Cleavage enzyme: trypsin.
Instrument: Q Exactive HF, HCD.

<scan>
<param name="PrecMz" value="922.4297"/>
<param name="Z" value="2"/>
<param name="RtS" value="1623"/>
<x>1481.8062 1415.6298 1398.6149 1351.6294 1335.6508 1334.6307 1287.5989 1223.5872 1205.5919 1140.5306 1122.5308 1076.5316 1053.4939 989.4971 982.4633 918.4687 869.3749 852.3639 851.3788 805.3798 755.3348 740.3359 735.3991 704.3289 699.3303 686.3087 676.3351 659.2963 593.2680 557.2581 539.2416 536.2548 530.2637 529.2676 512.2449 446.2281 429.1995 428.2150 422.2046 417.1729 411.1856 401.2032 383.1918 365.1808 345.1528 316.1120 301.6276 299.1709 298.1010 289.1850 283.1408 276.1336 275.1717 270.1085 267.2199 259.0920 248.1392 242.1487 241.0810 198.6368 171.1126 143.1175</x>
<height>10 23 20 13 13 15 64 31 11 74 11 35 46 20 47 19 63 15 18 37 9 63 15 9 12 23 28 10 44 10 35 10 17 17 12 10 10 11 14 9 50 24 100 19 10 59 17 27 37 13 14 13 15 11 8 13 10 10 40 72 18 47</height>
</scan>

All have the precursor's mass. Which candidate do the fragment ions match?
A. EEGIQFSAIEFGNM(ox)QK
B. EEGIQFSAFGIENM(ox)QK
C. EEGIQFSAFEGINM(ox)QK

Option A.

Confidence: 99%
Matched peaks:
143.1175,internal GI-CO
171.1126,internal GI
241.0810,b2-H2O
242.1487,internal IQ
248.1392,internal QF-CO
259.0920,b2
275.1717,y2
276.1336,internal QF
298.1010,b3-H2O
299.1709,internal GIQ
316.1120,b3
401.2032,a4
411.1856,b4-H2O
422.2046,y3
428.2150,internal EGIQ
429.1995,b4
529.2676,y5-CH4SO
536.2548,y4
539.2416,b5-H2O
557.2581,b5
593.2680,y5
676.3351,y6-CH4SO
686.3087,b6-H2O
699.3303,y12-H2O(2+)
704.3289,b6
740.3359,y6
805.3798,y7-CH4SO
851.3788,y7-H2O
852.3639,y7-NH3
869.3749,y7
918.4687,y8-CH4SO
982.4633,y8
989.4971,y9-CH4SO
1053.4939,y9
1076.5316,y10-CH4SO
1122.5308,y10-H2O
1140.5306,y10
1287.5989,y11
1398.6149,y12-NH3